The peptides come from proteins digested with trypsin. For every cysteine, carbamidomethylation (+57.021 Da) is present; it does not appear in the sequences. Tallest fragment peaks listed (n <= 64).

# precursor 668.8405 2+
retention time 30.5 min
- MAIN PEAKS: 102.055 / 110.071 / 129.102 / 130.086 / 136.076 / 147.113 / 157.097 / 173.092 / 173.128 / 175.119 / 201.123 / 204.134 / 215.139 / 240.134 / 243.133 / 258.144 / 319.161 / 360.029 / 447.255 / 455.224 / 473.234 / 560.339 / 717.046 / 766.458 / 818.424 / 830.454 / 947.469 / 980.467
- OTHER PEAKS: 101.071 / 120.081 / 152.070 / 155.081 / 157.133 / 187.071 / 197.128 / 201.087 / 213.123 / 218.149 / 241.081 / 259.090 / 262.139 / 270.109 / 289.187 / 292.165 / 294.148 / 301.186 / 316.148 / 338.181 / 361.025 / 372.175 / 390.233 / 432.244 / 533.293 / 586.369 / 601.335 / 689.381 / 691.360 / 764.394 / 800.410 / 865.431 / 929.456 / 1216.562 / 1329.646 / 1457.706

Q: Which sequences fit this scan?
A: GVTVDTYKPGDGK
Conf.: 0.99

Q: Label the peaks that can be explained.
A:
- a_2, 129.10
- y_1-17, 130.09
- Y immonium, 136.08
- y_1, 147.11
- PG internal, 155.08
- b_2, 157.10
- VT-28 internal, 173.13
- VT internal, 201.12
- y_2, 204.13
- b_3-18, 240.13
- b_3, 258.14
- PGD internal, 270.11
- y_6-18^2, 292.17
- TVD internal, 316.15
- y_3, 319.16
- y_5-18, 455.22
- y_5, 473.23
- y_6, 601.34
- y_7, 764.39
- y_9, 980.47

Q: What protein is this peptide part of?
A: peptidylprolyl isomerase (Q8MTB4), residues 2 to 14.

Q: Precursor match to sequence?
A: Theory gives m/z 668.8408; the error is then -0.4 ppm.